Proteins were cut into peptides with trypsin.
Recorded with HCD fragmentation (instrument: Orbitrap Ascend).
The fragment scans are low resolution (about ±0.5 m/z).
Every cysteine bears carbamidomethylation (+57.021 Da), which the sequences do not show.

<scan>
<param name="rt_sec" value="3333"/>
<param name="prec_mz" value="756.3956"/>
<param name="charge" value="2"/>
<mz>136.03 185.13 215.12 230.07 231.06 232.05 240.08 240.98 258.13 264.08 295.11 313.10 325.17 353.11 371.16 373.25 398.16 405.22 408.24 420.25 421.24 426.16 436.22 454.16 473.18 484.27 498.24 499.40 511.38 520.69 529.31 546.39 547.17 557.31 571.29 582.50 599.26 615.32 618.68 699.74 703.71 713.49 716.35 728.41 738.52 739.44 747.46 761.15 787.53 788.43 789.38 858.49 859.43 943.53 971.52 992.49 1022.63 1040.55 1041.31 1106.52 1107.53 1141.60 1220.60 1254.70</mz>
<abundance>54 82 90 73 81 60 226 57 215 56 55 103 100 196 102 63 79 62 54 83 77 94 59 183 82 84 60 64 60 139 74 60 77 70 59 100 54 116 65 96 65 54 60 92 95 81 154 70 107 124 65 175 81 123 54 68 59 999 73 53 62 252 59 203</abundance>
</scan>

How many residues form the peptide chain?
13 residues long.

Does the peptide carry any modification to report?
Yes, the following: a heavy SILAC label on K13.

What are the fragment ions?
484.27 -> y_4; 615.32 -> y_5; 728.41 -> y_6; 943.53 -> y_8; 1040.55 -> y_9; 520.69 -> y_9 2+; 1141.60 -> y_10; 571.29 -> y_10 2+; 1254.70 -> y_11; 258.13 -> b_2; 371.16 -> b_3; 1022.63 -> y_9-H2O; 240.08 -> b_2-H2O; 353.11 -> b_3-H2O; 454.16 -> b_4-H2O; 230.07 -> a_2; 747.46 -> parent-H2O 2+

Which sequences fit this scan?
EQLTPSQIMSLEK[Label:13C(6)15N(2)], near certain

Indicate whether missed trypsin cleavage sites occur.
Zero.